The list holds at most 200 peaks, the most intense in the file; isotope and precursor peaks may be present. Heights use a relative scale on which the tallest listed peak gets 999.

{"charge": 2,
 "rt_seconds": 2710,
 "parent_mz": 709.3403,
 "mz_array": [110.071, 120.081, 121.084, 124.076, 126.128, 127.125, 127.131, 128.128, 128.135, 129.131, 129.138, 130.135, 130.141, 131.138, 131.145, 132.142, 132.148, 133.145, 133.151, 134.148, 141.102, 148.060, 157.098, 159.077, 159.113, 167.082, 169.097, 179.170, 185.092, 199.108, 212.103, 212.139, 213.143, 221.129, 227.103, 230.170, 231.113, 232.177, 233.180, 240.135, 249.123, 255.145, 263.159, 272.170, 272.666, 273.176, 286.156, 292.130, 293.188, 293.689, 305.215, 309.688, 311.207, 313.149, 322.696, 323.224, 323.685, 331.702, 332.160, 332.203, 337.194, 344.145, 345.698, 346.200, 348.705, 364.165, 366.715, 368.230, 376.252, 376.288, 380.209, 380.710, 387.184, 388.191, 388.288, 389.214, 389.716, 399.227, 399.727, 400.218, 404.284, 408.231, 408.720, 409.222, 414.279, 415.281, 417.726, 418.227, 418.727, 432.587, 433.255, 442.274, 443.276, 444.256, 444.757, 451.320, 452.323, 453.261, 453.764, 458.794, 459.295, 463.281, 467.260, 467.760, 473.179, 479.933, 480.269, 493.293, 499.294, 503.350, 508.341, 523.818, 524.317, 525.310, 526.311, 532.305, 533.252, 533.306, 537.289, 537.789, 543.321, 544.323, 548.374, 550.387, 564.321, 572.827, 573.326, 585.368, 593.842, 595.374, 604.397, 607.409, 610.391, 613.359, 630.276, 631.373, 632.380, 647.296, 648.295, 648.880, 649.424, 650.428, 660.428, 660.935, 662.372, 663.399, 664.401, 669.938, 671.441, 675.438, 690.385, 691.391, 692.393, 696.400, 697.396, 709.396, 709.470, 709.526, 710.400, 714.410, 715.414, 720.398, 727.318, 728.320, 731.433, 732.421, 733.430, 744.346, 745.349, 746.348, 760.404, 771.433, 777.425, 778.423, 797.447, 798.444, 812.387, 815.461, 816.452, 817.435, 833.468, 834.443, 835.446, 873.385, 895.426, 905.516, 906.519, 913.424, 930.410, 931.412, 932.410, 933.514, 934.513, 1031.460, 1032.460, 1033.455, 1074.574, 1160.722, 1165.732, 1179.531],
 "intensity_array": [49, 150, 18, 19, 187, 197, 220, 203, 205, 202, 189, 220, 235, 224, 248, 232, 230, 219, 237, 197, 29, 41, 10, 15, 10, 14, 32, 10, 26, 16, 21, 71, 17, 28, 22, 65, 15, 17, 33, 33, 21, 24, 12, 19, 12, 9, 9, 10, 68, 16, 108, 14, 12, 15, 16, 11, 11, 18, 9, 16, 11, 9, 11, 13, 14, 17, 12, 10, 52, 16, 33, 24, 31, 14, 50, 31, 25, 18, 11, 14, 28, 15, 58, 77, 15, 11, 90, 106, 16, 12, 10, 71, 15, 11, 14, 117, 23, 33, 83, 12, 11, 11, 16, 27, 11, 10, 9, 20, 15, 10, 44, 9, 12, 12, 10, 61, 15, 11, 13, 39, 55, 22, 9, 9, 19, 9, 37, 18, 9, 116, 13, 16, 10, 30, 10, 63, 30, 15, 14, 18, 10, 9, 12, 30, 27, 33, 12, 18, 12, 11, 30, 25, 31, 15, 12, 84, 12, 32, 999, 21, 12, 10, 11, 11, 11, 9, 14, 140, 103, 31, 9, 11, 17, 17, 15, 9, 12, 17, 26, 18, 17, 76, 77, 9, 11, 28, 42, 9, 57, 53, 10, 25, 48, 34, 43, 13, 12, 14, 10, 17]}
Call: [TMTpro]-HTFSGVAS[Phospho]VE
Confidence: secure
PTMs: a TMTpro tag on the N-terminus and phosphorylation on S8 | Chemical formula: C53[13C]7H94N13[15N]2O22P | Monoisotopic mass: 1416.6611 Da | Precursor error: +3.5 ppm | Cleavages seen: 7 of 9 | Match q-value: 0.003 | Observed mass: 1416.666 Da | Peptide ends: one end was not made by the enzyme | Residues the ladder does not order: A7-V9
Fragment annotation: 110.07 = H immonium, 120.08 = F immonium, 121.08 = F immonium isotope, 126.13 = tag reporter, 127.13 = tag reporter, 127.13 = tag reporter, 128.13 = tag reporter, 128.14 = tag reporter, 129.13 = tag reporter, 129.14 = tag reporter, 130.14 = tag reporter, 130.14 = tag reporter, 131.14 = tag reporter, 131.15 = tag reporter, 132.14 = tag reporter, 132.15 = tag reporter, 133.15 = tag reporter, 133.15 = tag reporter, 134.15 = tag reporter, 148.06 = y1, 292.13 = internal FSG, 305.22 = intact tag, 387.18 = y4-H3PO4, 388.19 = y4-H3PO4 isotope, 408.72 = b5-H2O 2+, 414.28 = a1, 417.73 = b5 2+, 442.27 = b1, 443.28 = b1 isotope, 467.26 = b6 2+, 525.31 = b2-H2O, 537.29 = b8-H3PO4 2+, 543.32 = b2, 544.32 = b2 isotope, 690.39 = b3, 691.39 = b3 isotope, 777.43 = b4, 778.42 = b4 isotope, 834.44 = b5, 835.45 = b5 isotope, 905.52 = a6, 933.51 = b6

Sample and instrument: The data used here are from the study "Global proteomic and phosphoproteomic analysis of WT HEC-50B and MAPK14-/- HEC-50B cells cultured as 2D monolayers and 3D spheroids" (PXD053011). Species: Homo sapiens. Sample conditions: strain: HEC-50B; material: cells; time: 12 days culture; extract: phosphopeptides (Fe-NTA enrichment); mixed conditions: wild type and MAPK14 knockout, 2D monolayer and 3D spheroid; fraction: 3. Proteolysis was carried out with trypsin. Data were collected with HCD fragmentation on Orbitrap Exploris 480.